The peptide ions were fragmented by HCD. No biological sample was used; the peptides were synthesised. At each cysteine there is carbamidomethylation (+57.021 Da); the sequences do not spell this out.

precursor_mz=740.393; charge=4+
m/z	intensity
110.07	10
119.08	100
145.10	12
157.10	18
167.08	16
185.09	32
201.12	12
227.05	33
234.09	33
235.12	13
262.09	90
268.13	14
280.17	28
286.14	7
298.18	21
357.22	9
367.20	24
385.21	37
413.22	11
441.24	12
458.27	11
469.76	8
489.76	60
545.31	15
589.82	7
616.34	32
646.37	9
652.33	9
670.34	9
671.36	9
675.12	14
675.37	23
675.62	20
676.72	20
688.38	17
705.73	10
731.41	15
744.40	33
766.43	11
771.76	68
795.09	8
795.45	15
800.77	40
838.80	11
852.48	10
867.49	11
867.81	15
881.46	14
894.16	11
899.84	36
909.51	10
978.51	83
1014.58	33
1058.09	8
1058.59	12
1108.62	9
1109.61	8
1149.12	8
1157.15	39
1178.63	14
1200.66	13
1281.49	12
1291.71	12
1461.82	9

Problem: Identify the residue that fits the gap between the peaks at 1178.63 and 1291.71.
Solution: The separation is 113.08, consistent with leucine or isoleucine (L/I) at residue mass 113.08.

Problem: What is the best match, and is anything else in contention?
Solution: {"TCPSLSPTSPLNNKGILSLPHQASPVSR": 0.99}

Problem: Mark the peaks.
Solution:
262.09 b2+
978.51 y9+
771.76 y22+++
489.76 y9++
800.77 y23+++
1157.15 y22++
385.21 internal PSLS
899.84 y26+++
744.40 y7+
234.09 a2+
1014.58 y19++
185.09 internal PS
616.34 y6+
280.17 internal PSL-H2O
675.37 y26++++ M+1
298.18 internal PSL
675.62 y26++++ M+2
676.72 y19+++
157.10 internal PS-CO
167.08 internal PS-H2O
545.31 y5+
731.41 y14++
1178.63 y11+
675.12 y26++++
881.46 y8+
268.13 internal SPT-H2O
235.12 internal PH
1200.66 y23++
441.24 y8++
1058.59 y20++ M+1
1291.71 y12+
201.12 internal SL
458.27 y4+
867.49 y25+++
705.73 y20+++
110.07 H immonium
909.51 y17++
852.48 y16++
1461.82 y14+
1108.62 y21++
1058.09 y20++
286.14 internal SPT
589.82 y11++